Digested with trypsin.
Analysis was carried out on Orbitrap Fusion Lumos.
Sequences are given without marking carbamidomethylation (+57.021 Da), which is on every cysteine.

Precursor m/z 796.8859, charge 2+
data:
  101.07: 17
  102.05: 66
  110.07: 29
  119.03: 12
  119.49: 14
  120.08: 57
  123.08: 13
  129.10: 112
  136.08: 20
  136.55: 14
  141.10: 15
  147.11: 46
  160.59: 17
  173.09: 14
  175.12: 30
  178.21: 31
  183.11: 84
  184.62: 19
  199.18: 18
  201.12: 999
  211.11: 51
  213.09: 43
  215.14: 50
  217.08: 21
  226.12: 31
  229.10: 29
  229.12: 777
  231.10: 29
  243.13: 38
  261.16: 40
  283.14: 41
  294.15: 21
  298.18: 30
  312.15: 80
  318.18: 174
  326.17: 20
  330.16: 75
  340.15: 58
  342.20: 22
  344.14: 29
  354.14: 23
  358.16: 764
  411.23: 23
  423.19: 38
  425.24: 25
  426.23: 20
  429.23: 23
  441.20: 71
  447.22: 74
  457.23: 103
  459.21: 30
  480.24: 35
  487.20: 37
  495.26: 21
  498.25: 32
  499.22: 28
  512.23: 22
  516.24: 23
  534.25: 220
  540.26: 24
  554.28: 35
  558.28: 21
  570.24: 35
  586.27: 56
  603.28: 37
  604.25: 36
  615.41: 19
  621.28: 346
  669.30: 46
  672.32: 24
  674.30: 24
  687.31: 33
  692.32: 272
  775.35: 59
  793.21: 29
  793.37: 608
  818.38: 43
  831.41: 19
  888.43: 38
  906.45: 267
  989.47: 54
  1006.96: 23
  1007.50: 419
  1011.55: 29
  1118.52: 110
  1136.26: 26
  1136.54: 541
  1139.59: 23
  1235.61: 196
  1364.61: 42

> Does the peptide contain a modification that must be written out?
No modification to report.

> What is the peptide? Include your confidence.
DLEVETLTASSEGNK
Confidence in the match: 99%
Alternatives: none close

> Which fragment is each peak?
102.05 [imm. E], 129.10 [y1-H2O], 147.11 [y1], 173.09 [TA internal], 201.12 [a2], 211.11 [b2-H2O], 213.09 [ET-H2O internal], 215.14 [TL internal], 217.08 [SE internal], 229.12 [b2], 231.10 [ET internal], 243.13 [LE internal], 261.16 [y2], 318.18 [y3], 330.16 [a3], 340.15 [b3-H2O], 342.20 [LEV internal], 358.16 [b3], 447.22 [y4], 457.23 [b4], 459.21 [EVET internal], 516.24 [y5-H2O], 534.25 [y5], 558.28 [a5], 586.27 [b5], 603.28 [y6-H2O], 604.25 [y6-NH3], 621.28 [y6], 674.30 [y7-H2O], 687.31 [b6], 692.32 [y7], 775.35 [y8-H2O], 793.37 [y8], 888.43 [y9-H2O], 906.45 [y9], 1007.50 [y10], 1118.52 [y11-H2O], 1136.54 [y11], 1235.61 [y12]

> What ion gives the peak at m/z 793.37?
It is y8 at m/z 793.37: the last 8 residues (TASSEGNK), charge 1+.